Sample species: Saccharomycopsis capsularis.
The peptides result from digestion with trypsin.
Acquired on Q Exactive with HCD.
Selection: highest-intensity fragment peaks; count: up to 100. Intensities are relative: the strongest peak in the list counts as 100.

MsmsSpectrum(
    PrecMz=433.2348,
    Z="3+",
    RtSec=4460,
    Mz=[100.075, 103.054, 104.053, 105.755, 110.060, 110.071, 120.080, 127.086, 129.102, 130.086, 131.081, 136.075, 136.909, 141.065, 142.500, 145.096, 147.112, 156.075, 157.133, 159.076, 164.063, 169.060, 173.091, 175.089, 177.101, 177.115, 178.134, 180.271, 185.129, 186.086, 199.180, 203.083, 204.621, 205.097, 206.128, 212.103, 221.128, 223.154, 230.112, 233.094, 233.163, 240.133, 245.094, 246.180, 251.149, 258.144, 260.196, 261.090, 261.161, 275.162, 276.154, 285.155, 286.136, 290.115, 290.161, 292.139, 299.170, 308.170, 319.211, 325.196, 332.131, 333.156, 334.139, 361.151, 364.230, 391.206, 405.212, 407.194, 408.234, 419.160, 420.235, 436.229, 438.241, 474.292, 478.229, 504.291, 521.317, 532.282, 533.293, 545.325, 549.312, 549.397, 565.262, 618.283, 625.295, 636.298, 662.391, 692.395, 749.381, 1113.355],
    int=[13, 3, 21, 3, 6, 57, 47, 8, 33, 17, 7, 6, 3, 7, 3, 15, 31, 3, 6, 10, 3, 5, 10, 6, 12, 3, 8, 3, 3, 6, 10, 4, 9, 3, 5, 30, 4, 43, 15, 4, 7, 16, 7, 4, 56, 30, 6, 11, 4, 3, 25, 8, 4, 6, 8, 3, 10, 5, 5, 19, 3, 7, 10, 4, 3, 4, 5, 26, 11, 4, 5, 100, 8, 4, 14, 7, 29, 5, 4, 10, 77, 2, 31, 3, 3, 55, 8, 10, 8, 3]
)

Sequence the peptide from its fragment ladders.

Neutral precursor mass: 1296.683 Da, from m/z 433.2348 at charge 3+.

y series, C-terminal residue first, counted from water plus a proton (19.018):
y1 147.112: +128.094 = K
y2 276.154: +129.042 = E
y3 407.194: +131.040 = M
y4 478.229: +71.035 = A
y5 565.262: +87.033 = S
y6 636.298: +71.036 = A
y7 749.381: +113.083 = L/I
Subtracting the last y ion from MH+: 548.31 = unidentified residues

With a proton (1.007) as the starting point, the b ladder from the N-terminus reads:
b2 251.149: +250.142 = a gap, perhaps H + L/I
b3 308.170: +57.021 = G
b4 436.229: +128.059 = Q
b5 549.312: +113.083 = L/I
b6 662.391: +113.079 = L/I

Reading, N- to C-terminus: <gap 250.142>GQLLASAMEK (unresolved stretches are given as masses). Mass does not tell L from I, so L stands for either.

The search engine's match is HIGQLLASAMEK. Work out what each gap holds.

250.142 = HI (calculated 250.143)
Peptide mass: 1296.686 Da (calculated).

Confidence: 99%
Ions assigned:
104.053: immonium M
110.071: immonium H
129.102: y1-18
130.086: y1-17
131.081: int(AS-28)
141.065: int(AS-18)
147.112: y1
157.133: int(LA-28)
159.076: int(AS)
175.089: int(AM-28)
185.129: int(LA)
186.086: int(GQ)
203.083: int(AM)
212.103: int(ASA-18)
223.154: a2
230.112: int(ASA)
233.094: int(ME-28)
251.149: b2
258.144: y2-18
261.090: int(ME)
275.162: b5^2
276.154: y2
290.115: int(SAM)
290.161: b3-18
299.170: int(IGQ)
308.170: b3
361.151: int(ASAM)
407.194: y3
408.234: a4
419.160: int(SAME)
436.229: b4
478.229: y4
521.317: a5
532.282: b5-17
549.312: b5
565.262: y5
618.283: y6-18
636.298: y6
662.391: b6
749.381: y7